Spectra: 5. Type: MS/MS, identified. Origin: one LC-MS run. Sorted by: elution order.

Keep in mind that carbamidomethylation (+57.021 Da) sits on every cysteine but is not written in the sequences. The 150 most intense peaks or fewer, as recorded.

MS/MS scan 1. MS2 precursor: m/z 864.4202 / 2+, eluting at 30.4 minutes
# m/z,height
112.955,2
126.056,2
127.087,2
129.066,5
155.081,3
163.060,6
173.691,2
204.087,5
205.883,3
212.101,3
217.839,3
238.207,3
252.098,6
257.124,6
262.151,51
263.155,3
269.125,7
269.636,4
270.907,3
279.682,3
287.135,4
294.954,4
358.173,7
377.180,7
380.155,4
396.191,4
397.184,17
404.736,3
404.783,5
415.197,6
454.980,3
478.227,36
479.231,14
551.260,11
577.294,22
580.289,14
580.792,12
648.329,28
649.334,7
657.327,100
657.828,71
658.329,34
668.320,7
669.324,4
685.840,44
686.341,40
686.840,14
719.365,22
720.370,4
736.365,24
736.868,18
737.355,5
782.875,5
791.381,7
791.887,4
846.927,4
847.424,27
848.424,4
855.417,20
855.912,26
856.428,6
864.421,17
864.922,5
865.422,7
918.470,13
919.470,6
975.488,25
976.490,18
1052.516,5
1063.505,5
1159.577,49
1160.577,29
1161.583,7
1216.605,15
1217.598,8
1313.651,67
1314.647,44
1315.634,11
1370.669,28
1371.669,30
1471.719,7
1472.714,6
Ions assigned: 127.087: GP-CO internal, 129.066: b2, 155.081: GP internal, 257.124: b3, 262.151: y2, 263.155: y2 13C, 269.125: QTG-H2O internal, 287.135: QTG internal, 358.173: b4, 377.180: y3, 396.191: PGPSG internal, 397.184: b5-H2O, 415.197: b5, 478.227: y4, 479.231: y4 13C, 551.260: b7-H2O, 577.294: y5, 580.289: y12++, 580.792: y12++ 13C, 648.329: y6, 649.334: y6 13C, 657.327: y14++, 657.828: y14++ 13C, 658.329: y14++ 13C2, 685.840: y15++, 686.341: y15++ 13C, 686.840: y15++ 13C2, 719.365: y7, 720.370: y7 13C, 736.365: y16++, 736.868: y16++ 13C, 791.381: y17-H2O++, 791.887: y17-H2O++ 13C, 847.424: y8, 848.424: y8 13C, 855.417: prec-H2O++, 855.912: prec-NH3++, 864.421: prec++, 864.922: prec++ 13C, 865.422: prec++ 13C2, 918.470: y9, 919.470: y9 13C, 975.488: y10, 976.490: y10 13C, 1159.577: y12, 1160.577: y12 13C, 1161.583: y12 13C2, 1216.605: y13, 1313.651: y14, 1314.647: y14 13C, 1370.669: y15, 1371.669: y15 13C, 1471.719: y16, 1472.714: y16 13C
Best hit: GAQTGPGPSGAQAAVTDSR (prob. 99%)
Molecular formula: C69H114N24O28 | Monoisotopic mass: 1726.8234 Da | Explained intensity: 90% | Bonds covered: 15 of 18 | Organism: Homo sapiens

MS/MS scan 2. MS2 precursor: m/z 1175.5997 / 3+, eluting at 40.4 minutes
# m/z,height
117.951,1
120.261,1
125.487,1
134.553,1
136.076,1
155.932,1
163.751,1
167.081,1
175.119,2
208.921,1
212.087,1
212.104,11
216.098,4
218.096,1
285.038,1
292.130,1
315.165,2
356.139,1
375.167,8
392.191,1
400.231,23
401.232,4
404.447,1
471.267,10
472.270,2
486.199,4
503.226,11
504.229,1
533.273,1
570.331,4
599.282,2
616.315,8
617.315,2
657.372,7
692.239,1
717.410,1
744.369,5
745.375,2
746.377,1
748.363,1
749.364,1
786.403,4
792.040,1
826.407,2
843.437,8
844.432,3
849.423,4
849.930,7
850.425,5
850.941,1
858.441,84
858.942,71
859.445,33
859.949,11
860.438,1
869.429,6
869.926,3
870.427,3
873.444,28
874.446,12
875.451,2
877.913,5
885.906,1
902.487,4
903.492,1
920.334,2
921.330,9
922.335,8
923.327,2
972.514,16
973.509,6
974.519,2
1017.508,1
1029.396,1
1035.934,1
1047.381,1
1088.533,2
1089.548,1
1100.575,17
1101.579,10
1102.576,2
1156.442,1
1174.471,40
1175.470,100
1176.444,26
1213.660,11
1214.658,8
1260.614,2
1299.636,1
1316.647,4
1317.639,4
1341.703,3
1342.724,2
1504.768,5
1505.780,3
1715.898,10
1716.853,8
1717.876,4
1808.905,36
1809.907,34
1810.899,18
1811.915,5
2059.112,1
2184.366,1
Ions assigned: 136.076: imm. Y, 175.119: y1, 212.104: PN internal, 292.130: YQ internal, 315.165: QVS internal, 375.167: PNY internal, 400.231: y4, 401.232: PRF internal, 471.267: y5, 472.270: y5 13C, 503.226: PNYQ internal, 504.229: PNYQ internal 13C, 533.273: YQLQ internal, 570.331: y6, 657.372: y7, 744.369: y14-NH3++, 786.403: y8, 849.423: y16-H2O++, 849.930: y16-NH3++, 850.425: y16-NH3++ 13C, 858.441: y16++, 858.942: y16++ 13C, 859.445: y16++ 13C2, 859.949: y16++ 13C3, 873.444: y9, 874.446: y9 13C, 875.451: y9 13C2, 972.514: y10, 973.509: y10 13C, 974.519: y10 13C2, 1100.575: y11, 1101.579: y11 13C, 1102.576: y11 13C2, 1213.660: y12, 1214.658: y12 13C, 1341.703: y13, 1504.768: y14, 1505.780: y14 13C, 1715.898: y16
Best hit: [+43.0058]-VEILDINDNSPRFPRPNYQLQVSESVAPGAR (prob. 90%)
Molecular formula: C153H242N46O50 | Monoisotopic mass: 3523.7808 Da | Explained intensity: 53% | Bonds covered: 13 of 30 | Organism: Homo sapiens

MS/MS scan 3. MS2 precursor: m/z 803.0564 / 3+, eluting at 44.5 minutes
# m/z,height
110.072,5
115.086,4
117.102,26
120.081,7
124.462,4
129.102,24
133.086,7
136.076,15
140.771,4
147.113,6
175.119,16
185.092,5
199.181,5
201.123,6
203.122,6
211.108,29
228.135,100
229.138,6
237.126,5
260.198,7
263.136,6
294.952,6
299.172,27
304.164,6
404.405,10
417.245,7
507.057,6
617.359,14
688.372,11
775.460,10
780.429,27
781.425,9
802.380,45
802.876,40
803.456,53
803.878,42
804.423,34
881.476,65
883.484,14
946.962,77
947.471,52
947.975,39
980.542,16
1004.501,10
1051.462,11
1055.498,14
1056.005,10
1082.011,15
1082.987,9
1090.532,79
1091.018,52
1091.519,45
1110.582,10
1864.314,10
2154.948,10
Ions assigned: 136.076: imm. Y, 175.119: y1, 201.123: VT internal, 211.108: b2-NH3, 228.135: b2, 229.138: b2 13C, 299.172: b3, 304.164: y2, 417.245: y3, 617.359: y5, 780.429: y6, 881.476: y7, 946.962: y16++, 947.471: y16++ 13C, 947.975: y16++ 13C2, 980.542: y8, 1082.011: y19-NH3++, 1090.532: y19++
Best hit: VQATDPDEKENAEVTYSLLER (prob. 90%)
Molecular formula: C102H163N27O40 | Monoisotopic mass: 2406.1551 Da | Explained intensity: 51% | Bonds covered: 10 of 20 | Organism: Homo sapiens

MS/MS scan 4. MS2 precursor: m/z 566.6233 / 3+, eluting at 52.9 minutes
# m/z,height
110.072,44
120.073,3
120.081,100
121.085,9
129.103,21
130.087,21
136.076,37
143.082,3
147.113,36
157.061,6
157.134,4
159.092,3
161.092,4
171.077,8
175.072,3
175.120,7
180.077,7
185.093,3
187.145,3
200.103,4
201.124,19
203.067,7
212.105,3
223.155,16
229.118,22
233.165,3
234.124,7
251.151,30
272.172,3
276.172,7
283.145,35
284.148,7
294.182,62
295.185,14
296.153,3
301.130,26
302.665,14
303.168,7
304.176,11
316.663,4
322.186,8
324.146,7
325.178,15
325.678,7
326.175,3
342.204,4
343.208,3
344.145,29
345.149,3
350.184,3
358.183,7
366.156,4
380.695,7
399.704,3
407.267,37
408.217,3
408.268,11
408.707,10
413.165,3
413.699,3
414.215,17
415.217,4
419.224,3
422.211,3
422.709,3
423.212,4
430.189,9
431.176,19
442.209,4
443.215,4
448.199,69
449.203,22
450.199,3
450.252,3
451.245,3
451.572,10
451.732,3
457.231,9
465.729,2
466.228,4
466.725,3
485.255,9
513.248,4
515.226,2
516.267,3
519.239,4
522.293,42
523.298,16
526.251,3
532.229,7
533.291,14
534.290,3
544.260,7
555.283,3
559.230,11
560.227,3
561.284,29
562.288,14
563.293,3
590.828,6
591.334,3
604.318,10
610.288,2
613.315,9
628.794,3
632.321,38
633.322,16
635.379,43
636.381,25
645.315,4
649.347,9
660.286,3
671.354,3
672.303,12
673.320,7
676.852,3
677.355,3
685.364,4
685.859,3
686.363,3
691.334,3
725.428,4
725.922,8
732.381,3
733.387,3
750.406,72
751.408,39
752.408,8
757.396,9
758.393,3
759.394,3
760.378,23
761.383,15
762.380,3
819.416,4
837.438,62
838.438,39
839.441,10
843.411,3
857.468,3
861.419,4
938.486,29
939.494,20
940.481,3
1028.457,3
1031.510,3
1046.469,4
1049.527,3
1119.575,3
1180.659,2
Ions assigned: 110.072: imm. H, 120.081: imm. F, 121.085: imm. F 13C, 129.103: y1-H2O, 130.087: y1-NH3, 136.076: imm. Y, 147.113: y1, 175.072: SD-CO internal, 200.103: AQ internal, 201.124: DL-CO internal, 203.067: SD internal, 223.155: HL-CO internal, 229.118: DL internal, 251.151: HL internal, 276.172: y2-H2O, 283.145: a2, 284.148: a2 13C, 294.182: y2, 295.185: y2 13C, 301.130: YH internal, 316.663: b5++, 322.186: HLA internal, 342.204: LDL internal, 344.145: DLD internal, 345.149: DLD internal 13C, 380.695: b6++, 407.267: y3, 408.268: y3 13C, 414.215: YHL internal, 415.217: YHL internal 13C, 419.224: y7++, 422.211: b7-H2O++, 422.709: b7-H2O++ 13C, 430.189: b3-H2O, 431.176: SDLD internal, 448.199: b3, 449.203: b3 13C, 457.231: DLDL internal, 465.729: b8-H2O++, 485.255: YHLA internal, 522.293: y4, 523.298: y4 13C, 533.291: a4, 534.290: a4 13C, 561.284: b4, 562.288: b4 13C, 563.293: b4 13C2, 632.321: b5, 633.322: b5 13C, 635.379: y5, 636.381: y5 13C, 685.364: y12-H2O++, 685.859: y12-H2O++ 13C, 686.363: y12-H2O++ 13C2, 732.381: a6, 750.406: y6, 751.408: y6 13C, 752.408: y6 13C2, 760.378: b6, 761.383: b6 13C, 762.380: b6 13C2, 837.438: y7, 838.438: y7 13C, 839.441: y7 13C2, 843.411: b7-H2O, 938.486: y8, 939.494: y8 13C, 1046.469: b9-NH3, 1049.527: y9-NH3, 1119.575: y10-H2O
Best hit: FYHLAQTSDLDLFK (prob. 99%)
Molecular formula: C80H116N18O23 | Monoisotopic mass: 1696.8461 Da | Explained intensity: 78% | Bonds covered: 11 of 13 | Organism: Homo sapiens

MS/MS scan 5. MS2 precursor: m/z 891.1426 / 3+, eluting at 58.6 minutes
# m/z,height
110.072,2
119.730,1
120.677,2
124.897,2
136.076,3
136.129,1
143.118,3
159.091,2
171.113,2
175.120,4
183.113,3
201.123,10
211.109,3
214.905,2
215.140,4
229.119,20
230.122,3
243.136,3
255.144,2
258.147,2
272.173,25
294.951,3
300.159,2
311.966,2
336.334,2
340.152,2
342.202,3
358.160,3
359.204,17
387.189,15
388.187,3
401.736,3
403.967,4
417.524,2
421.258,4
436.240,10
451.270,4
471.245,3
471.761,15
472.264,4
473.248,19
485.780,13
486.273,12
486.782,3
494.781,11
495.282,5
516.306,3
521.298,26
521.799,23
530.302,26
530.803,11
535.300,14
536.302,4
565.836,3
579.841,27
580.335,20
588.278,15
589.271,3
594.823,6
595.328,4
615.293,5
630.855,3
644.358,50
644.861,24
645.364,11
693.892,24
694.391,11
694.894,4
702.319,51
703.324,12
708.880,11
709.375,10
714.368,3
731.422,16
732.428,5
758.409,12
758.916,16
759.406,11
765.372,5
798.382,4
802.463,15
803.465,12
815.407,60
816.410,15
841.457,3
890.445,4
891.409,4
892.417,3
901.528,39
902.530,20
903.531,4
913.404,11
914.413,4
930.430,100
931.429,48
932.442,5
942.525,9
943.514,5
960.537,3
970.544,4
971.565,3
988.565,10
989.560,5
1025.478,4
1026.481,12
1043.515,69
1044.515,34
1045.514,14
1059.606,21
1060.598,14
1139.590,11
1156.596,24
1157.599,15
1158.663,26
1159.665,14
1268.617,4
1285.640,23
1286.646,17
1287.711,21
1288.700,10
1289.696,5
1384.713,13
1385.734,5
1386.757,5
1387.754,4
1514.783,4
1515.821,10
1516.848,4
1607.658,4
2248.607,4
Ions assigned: 110.072: imm. H, 143.118: VA-CO internal, 171.113: VA internal, 175.120: y1, 201.123: VE-CO internal, 211.109: VE-H2O internal, 215.140: EI-CO internal, 229.119: VE internal, 230.122: VE internal 13C, 243.136: EI internal, 255.144: y2-NH3, 258.147: AVS internal, 272.173: y2, 340.152: EVE-H2O internal, 342.202: VEI internal, 358.160: EVE internal, 359.204: y3, 387.189: SAVE internal, 401.736: b8++, 421.258: b4, 451.270: b9++, 471.245: EVEI internal, 473.248: y4, 485.780: b10-H2O++, 486.273: b10-NH3++, 494.781: b10++, 495.282: b10++ 13C, 521.298: b11-H2O++, 521.799: b11-H2O++ 13C, 530.302: b11++, 530.803: b11++ 13C, 535.300: b5, 536.302: b5 13C, 579.841: b12++, 588.278: y5, 644.358: b13++, 644.861: b13++ 13C, 645.364: b13++ 13C2, 693.892: b14++, 694.391: b14++ 13C, 694.894: b14++ 13C2, 702.319: y6, 703.324: y6 13C, 731.422: b7, 732.428: b7 13C, 758.409: b15++, 758.916: b15++ 13C, 798.382: y7-NH3, 802.463: b8, 803.465: b8 13C, 815.407: y7, 816.410: y7 13C, 901.528: b9, 902.530: b9 13C, 903.531: b9 13C2, 913.404: y8-NH3, 914.413: y8-NH3 13C, 930.430: y8, 931.429: y8 13C, 970.544: b10-H2O, 988.565: b10, 989.560: b10 13C, 1026.481: y9-NH3, 1043.515: y9, 1044.515: y9 13C, 1045.514: y9 13C2, 1059.606: b11, 1139.590: y10-NH3, 1156.596: y10, 1157.599: y10 13C, 1158.663: b12, 1159.665: b12 13C, 1268.617: y11-NH3, 1285.640: y11, 1286.646: y11 13C, 1287.711: b13, 1384.713: y12, 1386.757: b14, 1387.754: b14 13C, 1515.821: b15
Best hit: VLAHNPVAVSAVEVEILDINDNSPR (prob. 99%)
Molecular formula: C116H191N33O39 | Monoisotopic mass: 2670.3977 Da | Explained intensity: 84% | Bonds covered: 20 of 24 | Organism: Homo sapiens

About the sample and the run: The sample derives from Homo sapiens. Fragmentation type: HCD.